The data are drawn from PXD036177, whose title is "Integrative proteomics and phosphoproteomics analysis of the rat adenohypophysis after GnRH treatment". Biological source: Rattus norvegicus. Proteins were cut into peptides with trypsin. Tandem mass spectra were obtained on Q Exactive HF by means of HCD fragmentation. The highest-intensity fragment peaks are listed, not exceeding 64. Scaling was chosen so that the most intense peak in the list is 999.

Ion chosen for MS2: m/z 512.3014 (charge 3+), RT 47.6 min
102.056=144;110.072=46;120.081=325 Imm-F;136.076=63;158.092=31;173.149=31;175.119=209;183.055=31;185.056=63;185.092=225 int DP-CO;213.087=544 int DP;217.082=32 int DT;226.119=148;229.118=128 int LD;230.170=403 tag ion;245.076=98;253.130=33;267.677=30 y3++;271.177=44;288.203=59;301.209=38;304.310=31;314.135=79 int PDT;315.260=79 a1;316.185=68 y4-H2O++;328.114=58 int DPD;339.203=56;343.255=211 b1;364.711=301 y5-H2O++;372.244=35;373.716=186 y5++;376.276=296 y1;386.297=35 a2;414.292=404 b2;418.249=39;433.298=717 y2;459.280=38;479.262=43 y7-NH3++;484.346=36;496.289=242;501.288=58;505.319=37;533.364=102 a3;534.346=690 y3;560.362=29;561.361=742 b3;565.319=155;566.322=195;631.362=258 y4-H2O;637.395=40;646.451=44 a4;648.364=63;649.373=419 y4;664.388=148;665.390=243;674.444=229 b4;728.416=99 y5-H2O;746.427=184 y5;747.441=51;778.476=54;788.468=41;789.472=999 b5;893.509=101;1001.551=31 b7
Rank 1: [+229.1629]-LAFLDPDTGK[+229.1629] (high, 99%)
PTMs: a TMT 6/10/11-plex tag on the N-terminus and a TMT 6/10/11-plex tag on K10; Molecular formula: C65[13C]8H117N13[15N]2O20; Theoretical neutral mass: 1533.8808 Da; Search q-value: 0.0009; Observed mass: 1533.882 Da; Stretches of unproven order: none